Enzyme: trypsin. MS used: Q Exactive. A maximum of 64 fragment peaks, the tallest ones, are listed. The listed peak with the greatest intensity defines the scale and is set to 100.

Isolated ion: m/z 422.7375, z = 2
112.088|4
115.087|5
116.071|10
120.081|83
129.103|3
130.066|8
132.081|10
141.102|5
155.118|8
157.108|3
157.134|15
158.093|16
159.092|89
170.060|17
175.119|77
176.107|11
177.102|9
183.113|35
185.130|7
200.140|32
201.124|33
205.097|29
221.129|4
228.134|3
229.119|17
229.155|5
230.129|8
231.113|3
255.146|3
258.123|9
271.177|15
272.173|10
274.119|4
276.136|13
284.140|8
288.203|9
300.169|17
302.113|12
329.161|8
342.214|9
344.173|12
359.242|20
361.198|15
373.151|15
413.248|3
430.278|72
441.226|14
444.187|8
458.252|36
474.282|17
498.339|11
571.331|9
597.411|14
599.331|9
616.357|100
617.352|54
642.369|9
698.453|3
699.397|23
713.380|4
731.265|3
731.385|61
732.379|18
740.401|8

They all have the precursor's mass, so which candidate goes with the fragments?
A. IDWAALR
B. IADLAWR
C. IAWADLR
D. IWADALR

(A)

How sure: 99%
Assigned peaks: y(1) +R 175.119 | y(2) +L 288.203 | y(3) +A 359.242 | y(4) +A 430.278 | y(5) +W 616.357 | y(6) +D 731.385 | b(2) +ID 229.119 | y(1)-H2O 157.108 | y(1)-NH3 158.093 | y(2)-NH3 271.177 | y(3)-NH3 342.214 | y(4)-NH3 413.248 | y(5)-NH3 599.331 | y(5)-NH3++ 300.169 | y(6)-H2O 713.380 | a(2) 201.124 | int(AL-CO) 157.134 | int(AL) 185.130 | int(WA-CO) 230.129 | int(WA) 258.123 | int(DW-CO) 274.119 | int(DW) 302.113 | int(WAA) 329.161 | int(DWA) 373.151 | int(DWAA) 444.187 | R-NH3 immonium 112.088 | W immonium 159.092